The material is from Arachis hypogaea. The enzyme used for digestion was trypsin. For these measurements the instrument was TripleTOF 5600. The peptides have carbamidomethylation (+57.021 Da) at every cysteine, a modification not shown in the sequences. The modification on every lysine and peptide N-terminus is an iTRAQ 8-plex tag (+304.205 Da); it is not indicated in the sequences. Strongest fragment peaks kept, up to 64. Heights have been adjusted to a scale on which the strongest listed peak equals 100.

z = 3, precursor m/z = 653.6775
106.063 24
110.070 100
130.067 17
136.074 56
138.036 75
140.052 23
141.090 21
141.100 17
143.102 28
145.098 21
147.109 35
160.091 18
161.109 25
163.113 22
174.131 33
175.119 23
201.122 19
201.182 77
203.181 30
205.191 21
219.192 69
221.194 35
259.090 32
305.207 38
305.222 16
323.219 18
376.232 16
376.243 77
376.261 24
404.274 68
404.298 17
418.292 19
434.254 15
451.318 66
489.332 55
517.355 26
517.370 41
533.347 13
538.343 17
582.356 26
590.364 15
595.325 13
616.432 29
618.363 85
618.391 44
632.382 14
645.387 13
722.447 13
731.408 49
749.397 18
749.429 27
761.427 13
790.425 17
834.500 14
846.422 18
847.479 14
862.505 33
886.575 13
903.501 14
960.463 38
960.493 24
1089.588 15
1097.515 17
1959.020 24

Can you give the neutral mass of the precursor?
1958.011 Da [(m/z − 1.00728) × 3].

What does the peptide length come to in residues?
It has 15 residues.

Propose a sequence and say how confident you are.
AIEMIHNDSELGGLR
Conf.: 99%

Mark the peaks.
imm. H	110.070
y1	175.119
b1	376.243
b2	489.332
y7	731.408
b4	749.429
a5	834.500
y8	846.422
b5	862.505
y9	960.463
y10	1097.515
parent	1959.020

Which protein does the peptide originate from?
ArsA/GET3 Anion-transporting ATPase-like domain-containing protein (Ahy_A03g016915, A0A445E4P9), residues 349 to 363 (shared; other genes: 1).

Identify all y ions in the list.
y1, y7, y8, y9 and y10.